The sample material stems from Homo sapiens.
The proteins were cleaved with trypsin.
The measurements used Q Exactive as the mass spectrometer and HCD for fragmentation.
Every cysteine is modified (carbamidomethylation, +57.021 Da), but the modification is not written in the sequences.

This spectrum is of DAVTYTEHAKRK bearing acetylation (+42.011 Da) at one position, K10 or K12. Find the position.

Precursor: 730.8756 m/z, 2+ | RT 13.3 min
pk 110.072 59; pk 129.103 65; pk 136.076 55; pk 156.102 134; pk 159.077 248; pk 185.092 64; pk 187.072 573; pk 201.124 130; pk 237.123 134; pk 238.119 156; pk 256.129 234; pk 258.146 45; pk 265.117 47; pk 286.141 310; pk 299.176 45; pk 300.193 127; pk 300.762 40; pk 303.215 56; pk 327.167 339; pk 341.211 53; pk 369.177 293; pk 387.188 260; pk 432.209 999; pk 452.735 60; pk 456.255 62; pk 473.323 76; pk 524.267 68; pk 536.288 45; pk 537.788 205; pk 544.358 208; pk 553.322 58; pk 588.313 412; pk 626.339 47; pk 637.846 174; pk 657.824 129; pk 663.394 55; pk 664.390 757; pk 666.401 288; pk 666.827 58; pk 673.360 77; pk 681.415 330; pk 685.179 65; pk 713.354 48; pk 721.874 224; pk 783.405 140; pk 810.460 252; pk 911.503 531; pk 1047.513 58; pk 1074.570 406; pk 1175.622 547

The modification resides on K10; written in full, DAVTYTEHAK(ac)RK. Putting the modification on K10 matches y2 at 303.215 and b11^2 at 657.824; putting it on K12 does not.

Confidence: 0.90
Fragment assignments: 303.215 -> y2 | 473.323 -> y3 | 544.358 -> y4 | 681.415 -> y5 | 810.460 -> y6 | 911.503 -> y7 | 456.255 -> y7^2 | 1074.570 -> y8 | 537.788 -> y8^2 | 1175.622 -> y9 | 588.313 -> y9^2 | 637.846 -> y10^2 | 673.360 -> y11^2 | 187.072 -> b2 | 286.141 -> b3 | 387.188 -> b4 | 657.824 -> b11^2 | 129.103 -> y1-H2O | 664.390 -> y5-NH3 | 369.177 -> b4-H2O | 159.077 -> a2 | 258.146 -> a3 | 721.874 -> prec-H2O^2 | 201.124 -> int VT | 237.123 -> int TY-CO | 265.117 -> int TY | 110.072 -> Imm-H | 136.076 -> Imm-Y